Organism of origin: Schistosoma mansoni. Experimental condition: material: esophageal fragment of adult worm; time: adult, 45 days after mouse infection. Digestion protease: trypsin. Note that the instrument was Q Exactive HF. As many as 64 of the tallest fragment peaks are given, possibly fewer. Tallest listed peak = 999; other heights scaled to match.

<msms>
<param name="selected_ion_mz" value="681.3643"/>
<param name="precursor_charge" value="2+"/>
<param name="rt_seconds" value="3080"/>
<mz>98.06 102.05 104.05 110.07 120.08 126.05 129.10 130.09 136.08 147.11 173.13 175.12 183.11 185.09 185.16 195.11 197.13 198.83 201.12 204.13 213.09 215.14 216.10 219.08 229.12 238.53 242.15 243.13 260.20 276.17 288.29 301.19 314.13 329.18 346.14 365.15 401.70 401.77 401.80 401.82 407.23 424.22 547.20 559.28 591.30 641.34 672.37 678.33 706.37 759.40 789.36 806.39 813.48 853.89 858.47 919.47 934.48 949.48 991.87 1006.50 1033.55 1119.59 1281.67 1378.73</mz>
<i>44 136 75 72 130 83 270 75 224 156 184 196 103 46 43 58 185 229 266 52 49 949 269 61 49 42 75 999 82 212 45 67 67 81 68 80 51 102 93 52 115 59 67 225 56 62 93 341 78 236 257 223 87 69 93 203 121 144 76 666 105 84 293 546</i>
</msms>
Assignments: 243.13 b2; 215.14 a2; 1006.50 y9; 678.33 y6; 129.10 y1-H2O; 216.10 int. QS; 201.12 int. IS; 789.36 y7-NH3; 806.39 y7; 919.47 y8; 173.13 int. IS-CO; 147.11 y1; 102.05 a1; 183.11 int. IS-H2O; 1119.59 y10; 260.20 y2; 329.18 int. SIQ; 130.09 y1-NH3; 242.15 int. IQ; 591.30 y5; 229.12 int. DL
Candidates:
- ELISIQSTDDLK [fairly confident, 90%]
Modified residues: none; Calculated monoisotopic mass: 1360.7086 Da; Precursor mass error: +4.0 ppm; Share of listed intensity explained: 53%; Backbone bonds with an ion: 8 of 11; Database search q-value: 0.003; Order taken from the database: E1-L2, T8-D10